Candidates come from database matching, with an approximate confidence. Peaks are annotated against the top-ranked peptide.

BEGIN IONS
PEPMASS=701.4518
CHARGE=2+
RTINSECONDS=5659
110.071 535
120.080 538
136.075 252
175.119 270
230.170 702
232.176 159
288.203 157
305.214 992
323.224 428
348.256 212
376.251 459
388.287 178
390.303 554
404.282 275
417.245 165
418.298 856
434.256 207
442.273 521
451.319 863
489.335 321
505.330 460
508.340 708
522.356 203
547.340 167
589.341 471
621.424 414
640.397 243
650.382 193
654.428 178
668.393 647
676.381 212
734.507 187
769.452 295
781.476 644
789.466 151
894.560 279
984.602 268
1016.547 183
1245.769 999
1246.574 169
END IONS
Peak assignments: y1 at 451.319; y2 at 508.340; y3 at 621.424; y4 at 734.507; y6 at 984.602; b1 at 418.298; b2 at 505.330; b3 at 668.393; b4 at 781.476; b5 at 894.560; b3-18 at 650.382; a1 at 390.303; a3 at 640.397; imm(Y) at 136.075; intact tag at 305.214
Candidate sequences:
1) (tmtpro)-ISYIIGK(tmtpro) (near certain)
Molecular formula: C54[13C]14H114N10[15N]4O16
Cleavages seen: 6 of 6
Measured neutral mass: 1400.889 Da
Stretches of unproven order: none

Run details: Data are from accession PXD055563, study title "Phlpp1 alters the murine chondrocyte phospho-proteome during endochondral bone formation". Species sampled: Mus musculus. Experimental condition: material: chondrocytes; extract: total protein (unenriched); fraction: 01. Enzymatic digestion was performed using trypsin. Instrument of acquisition: Orbitrap Fusion Lumos.